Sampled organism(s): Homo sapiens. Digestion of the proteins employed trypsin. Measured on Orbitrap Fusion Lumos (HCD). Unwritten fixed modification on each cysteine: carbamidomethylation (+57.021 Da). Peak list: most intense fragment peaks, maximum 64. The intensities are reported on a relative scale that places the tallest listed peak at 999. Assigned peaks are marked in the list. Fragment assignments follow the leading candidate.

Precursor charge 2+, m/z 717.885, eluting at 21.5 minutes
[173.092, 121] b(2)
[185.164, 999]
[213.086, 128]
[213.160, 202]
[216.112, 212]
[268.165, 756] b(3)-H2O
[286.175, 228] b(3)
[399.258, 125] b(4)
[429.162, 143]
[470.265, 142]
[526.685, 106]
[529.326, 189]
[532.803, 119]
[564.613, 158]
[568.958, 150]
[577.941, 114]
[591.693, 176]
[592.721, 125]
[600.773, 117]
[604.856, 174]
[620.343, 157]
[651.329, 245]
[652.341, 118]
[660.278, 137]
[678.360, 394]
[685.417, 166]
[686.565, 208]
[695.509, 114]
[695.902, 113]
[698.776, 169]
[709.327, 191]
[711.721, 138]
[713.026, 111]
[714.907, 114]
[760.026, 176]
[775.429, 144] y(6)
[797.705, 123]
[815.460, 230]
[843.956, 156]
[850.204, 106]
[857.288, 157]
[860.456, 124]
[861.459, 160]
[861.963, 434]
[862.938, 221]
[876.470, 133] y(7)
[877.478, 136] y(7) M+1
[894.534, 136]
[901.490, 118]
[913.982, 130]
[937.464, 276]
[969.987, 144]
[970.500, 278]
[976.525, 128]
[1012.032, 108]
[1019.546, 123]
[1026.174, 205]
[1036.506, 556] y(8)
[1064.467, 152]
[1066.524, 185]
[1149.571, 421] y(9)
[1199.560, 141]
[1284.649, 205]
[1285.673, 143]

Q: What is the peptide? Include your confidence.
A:
1. ATILCTSYVQFK[+4.0251] (99%)